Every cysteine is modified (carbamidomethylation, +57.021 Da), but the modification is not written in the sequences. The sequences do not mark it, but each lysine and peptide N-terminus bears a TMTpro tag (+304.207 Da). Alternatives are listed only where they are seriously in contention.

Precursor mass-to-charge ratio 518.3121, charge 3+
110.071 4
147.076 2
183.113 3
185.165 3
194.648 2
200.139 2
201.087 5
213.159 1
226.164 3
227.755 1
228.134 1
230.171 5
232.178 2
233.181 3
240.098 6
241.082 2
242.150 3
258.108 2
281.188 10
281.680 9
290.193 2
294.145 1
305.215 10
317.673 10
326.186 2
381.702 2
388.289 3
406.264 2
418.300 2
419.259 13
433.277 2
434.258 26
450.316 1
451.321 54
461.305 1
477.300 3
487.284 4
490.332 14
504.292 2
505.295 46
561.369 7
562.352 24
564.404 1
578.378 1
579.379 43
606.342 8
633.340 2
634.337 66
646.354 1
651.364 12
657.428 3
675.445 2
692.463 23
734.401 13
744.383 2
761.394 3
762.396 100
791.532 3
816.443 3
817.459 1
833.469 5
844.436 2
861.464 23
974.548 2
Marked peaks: y1 at 451.321, y1²⁺ at 226.164, y2 at 579.379, y2²⁺ at 290.193, y3 at 692.463, y4 at 791.532, b1 at 434.258, b2 at 505.295, b3 at 634.337, b4 at 762.396, b5 at 861.464, b6 at 974.548, y2-H2O at 561.369, y2-NH3 at 562.352, y2-NH3²⁺ at 281.680, b2-H2O at 487.284, b4-H2O at 744.383, b5-NH3 at 844.436, a1 at 406.264, a2 at 477.300, a3 at 606.342, a4 at 734.401, a5 at 833.469, internal VL-CO at 185.165, internal QV-CO at 200.139, internal AE at 201.087, internal VL at 213.159, internal QV at 228.134, internal EQ-H2O at 240.098, internal LQ at 242.150, internal EQ at 258.108, whole tag at 305.215
ID: EAEQVLQK, 0.99
Modified residues: only the fixed ones | Calculated monoisotopic mass: 1551.9118 Da | Precursor mass error: +1.7 ppm | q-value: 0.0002 | Protein match: Non-structural maintenance of chromosomes element 1 homolog (NSMCE1, Q8WV22) | Species: Homo sapiens | Neutral mass: 1551.914 Da

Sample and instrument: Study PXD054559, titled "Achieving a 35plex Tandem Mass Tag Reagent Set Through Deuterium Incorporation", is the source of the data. The sample was prepared from Homo sapiens. The sample: material: cells. Enzymatic digestion was performed using trypsin. MS/MS fragmentation: HCD.